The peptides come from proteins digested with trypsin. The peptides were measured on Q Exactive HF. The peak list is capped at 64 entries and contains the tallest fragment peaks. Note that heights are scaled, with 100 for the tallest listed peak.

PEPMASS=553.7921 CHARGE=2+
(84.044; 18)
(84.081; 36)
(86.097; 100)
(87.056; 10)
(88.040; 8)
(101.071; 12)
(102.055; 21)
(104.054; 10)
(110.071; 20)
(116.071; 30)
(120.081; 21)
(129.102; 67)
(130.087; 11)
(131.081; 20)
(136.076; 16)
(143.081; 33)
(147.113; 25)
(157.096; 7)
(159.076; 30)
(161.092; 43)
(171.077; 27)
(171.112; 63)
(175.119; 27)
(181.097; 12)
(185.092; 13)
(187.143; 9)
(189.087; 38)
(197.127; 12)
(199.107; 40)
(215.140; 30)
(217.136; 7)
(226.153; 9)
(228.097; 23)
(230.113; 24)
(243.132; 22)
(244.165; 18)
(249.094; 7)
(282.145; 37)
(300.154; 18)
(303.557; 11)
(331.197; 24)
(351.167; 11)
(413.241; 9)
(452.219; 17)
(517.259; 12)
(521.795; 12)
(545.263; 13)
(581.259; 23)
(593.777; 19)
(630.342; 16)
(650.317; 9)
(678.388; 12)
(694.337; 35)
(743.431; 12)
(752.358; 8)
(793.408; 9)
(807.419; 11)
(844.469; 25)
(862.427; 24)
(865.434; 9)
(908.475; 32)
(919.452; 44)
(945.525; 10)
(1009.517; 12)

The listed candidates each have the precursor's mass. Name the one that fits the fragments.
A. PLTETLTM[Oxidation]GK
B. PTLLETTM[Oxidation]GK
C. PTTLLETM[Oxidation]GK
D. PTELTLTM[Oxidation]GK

C

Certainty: firm
Assigned peaks:
| m/z | ion |
|---|---|
| 84.04 | imm. E-18 |
| 84.08 | imm. K-17 |
| 86.10 | imm. L/I |
| 102.06 | imm. E |
| 104.05 | imm. M |
| 129.10 | y1-18 |
| 130.09 | y1-17 |
| 147.11 | y1 |
| 171.11 | a2 |
| 181.10 | b2-18 |
| 199.11 | b2 |
| 282.15 | b3-18 |
| 300.15 | b3 |
| 351.17 | y3 |
| 413.24 | b4 |
| 452.22 | y4 |
| 517.26 | y5-64 |
| 521.80 | parent-64^2+ |
| 581.26 | y5 |
| 630.34 | y6-64 |
| 694.34 | y6 |
| 743.43 | y7-64 |
| 807.42 | y7 |
| 908.48 | y8 |
| 945.53 | y9-64 |
| 1009.52 | y9 |